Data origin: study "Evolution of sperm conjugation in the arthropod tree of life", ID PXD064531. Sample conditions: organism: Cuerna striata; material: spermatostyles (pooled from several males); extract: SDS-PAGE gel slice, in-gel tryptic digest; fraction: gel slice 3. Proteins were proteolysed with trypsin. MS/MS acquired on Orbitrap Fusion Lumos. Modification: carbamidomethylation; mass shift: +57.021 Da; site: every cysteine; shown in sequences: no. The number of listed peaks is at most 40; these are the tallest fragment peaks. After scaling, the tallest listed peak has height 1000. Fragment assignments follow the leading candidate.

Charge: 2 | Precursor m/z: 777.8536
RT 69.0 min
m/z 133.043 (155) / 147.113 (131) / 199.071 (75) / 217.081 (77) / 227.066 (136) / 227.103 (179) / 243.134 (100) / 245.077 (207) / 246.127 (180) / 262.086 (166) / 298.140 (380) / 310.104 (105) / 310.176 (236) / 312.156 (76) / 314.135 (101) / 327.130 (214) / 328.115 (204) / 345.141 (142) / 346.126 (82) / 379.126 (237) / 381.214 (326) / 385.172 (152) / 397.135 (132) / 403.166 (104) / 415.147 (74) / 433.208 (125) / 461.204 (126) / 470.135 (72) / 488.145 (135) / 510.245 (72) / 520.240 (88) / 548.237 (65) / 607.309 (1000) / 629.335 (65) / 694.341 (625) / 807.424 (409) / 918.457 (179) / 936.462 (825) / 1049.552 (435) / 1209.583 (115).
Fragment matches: 133.043 = imm. C(cam), 147.113 = y1+, 217.081 = a2+, 227.066 = b2-H2O+, 227.103 = internal PE, 243.134 = internal IE, 245.077 = b2+, 262.086 = internal TC, 298.140 = internal PEA, 310.176 = y2+, 314.135 = internal SPE, 328.115 = b3-H2O+, 346.126 = b3+, 381.214 = y3+, 385.172 = internal SPEA, 403.166 = internal CIE, 461.204 = internal PEAY, 488.145 = b4-H2O+, 607.309 = y5+, 694.341 = y6+, 807.424 = y7+, 918.457 = y8-H2O+, 936.462 = y8+, 1049.552 = y9+, 1209.583 = y10+
Best hit: EDTCIELSPEAYK, 99%
Matched intensity: 79%
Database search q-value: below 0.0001
Precursor neutral mass: 1553.693 Da
Order not shown by the fragments: E1-D2, P9-E10